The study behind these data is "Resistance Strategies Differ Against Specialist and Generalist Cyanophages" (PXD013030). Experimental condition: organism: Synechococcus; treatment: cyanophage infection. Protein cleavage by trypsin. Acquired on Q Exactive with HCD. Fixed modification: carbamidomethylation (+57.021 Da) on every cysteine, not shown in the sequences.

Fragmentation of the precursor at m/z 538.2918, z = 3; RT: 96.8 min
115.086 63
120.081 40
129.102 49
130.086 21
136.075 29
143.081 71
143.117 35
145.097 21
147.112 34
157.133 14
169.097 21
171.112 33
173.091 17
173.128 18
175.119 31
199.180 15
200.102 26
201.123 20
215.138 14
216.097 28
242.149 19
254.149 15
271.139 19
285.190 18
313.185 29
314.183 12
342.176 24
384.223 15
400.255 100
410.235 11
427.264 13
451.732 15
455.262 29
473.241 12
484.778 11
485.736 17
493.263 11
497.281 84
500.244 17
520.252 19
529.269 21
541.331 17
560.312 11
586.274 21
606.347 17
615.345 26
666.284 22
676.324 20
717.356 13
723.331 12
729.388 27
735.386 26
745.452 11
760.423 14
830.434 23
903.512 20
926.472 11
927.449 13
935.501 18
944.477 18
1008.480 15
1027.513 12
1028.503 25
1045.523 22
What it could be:
#1 AAAGALITNTNSQPK[Formyl]K (fairly confident)
Precursor mass error: -2.8 ppm
Share of listed intensity explained: 46%
Cleavages seen: 11 of 15
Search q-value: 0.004
Measured neutral mass: 1611.854 Da
Order not fixed by the main ion series: A3-G4, S12-Q13, P14-K15
Fragment annotation:
115.086 63 a_2
120.081 40 ?
129.102 49 y_1-H2O
130.086 21 y_1-NH3
136.075 29 ?
143.081 71 b_2
143.117 35 ?
145.097 21 ?
147.112 34 y_1
157.133 14 ?
169.097 21 ?
171.112 33 ?
173.091 17 ?
173.128 18 ?
175.119 31 ?
199.180 15 ?
200.102 26 internal AAG
201.123 20 ?
215.138 14 ?
216.097 28 ?
242.149 19 internal GAL
254.149 15 ?
271.139 19 b_4
285.190 18 y_2-H2O
313.185 29 internal AGAL
314.183 12 a_5
342.176 24 b_5
384.223 15 ?
400.255 100 y_3
410.235 11 ?
427.264 13 a_6
451.732 15 ?
455.262 29 b_6
473.241 12 ?
484.778 11 ?
485.736 17 ?
493.263 11 ?
497.281 84 ?
500.244 17 ?
520.252 19 ?
529.269 21 ?
541.331 17 ?
560.312 11 ?
586.274 21 ?
606.347 17 ?
615.345 26 y_5
666.284 22 ?
676.324 20 ?
717.356 13 ?
723.331 12 ?
729.388 27 y_6
735.386 26 ?
745.452 11 ?
760.423 14 ?
830.434 23 y_7
903.512 20 ?
926.472 11 y_8-H2O
927.449 13 y_8-NH3
935.501 18 ?
944.477 18 y_8
1008.480 15 ?
1027.513 12 y_9-H2O
1028.503 25 y_9-NH3
1045.523 22 y_9